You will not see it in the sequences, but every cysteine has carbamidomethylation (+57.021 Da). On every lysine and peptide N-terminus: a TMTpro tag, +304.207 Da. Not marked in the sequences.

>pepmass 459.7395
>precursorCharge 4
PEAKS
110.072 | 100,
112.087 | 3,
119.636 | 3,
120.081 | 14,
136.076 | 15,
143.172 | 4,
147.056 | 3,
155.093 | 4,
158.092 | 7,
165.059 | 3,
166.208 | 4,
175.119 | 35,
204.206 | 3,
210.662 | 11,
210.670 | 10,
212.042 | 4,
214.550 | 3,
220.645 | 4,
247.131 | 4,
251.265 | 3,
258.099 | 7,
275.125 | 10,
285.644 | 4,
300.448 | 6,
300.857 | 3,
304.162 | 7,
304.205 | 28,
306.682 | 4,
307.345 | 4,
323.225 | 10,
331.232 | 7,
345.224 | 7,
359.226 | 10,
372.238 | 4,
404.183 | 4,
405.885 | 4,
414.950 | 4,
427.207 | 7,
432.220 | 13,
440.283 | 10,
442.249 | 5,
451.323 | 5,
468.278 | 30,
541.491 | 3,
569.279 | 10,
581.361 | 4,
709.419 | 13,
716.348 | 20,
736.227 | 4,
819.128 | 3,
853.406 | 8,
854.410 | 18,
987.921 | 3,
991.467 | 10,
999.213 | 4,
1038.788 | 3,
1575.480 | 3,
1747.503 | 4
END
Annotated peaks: 110.072 is immonium H; 175.119 is y1; 468.278 is b1; 716.348 is y5; 136.076 is immonium Y; 120.081 is immonium F; 432.220 is y3; 709.419 is b3; 275.125 is int HH; 440.283 is a1; 569.279 is y4; 853.406 is y6; 158.092 is y1-NH3; 304.162 is y2; 427.207 is y6++; 581.361 is b2; 247.131 is int HH-CO; 112.087 is immonium R-NH3
Interpretation: YLQHHHFHQER
Match probability: 99%
Modified residues: only the fixed ones; Molecular formula: C77[13C]7H119N25[15N]2O20; Theoretical neutral mass: 1834.9300 Da; Error: -0.6 ppm; Cleavages seen: 9 of 10; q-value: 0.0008; Taxon: Homo sapiens; Measured neutral mass: 1834.929 Da; Residues whose order the peaks leave open: none

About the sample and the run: The sample was obtained from Homo sapiens. Enzyme: trypsin. The instrument in this experiment was Q Exactive HF-X. Where isotope peaks gave a fragment's charge, it was converted to its singly charged m/z.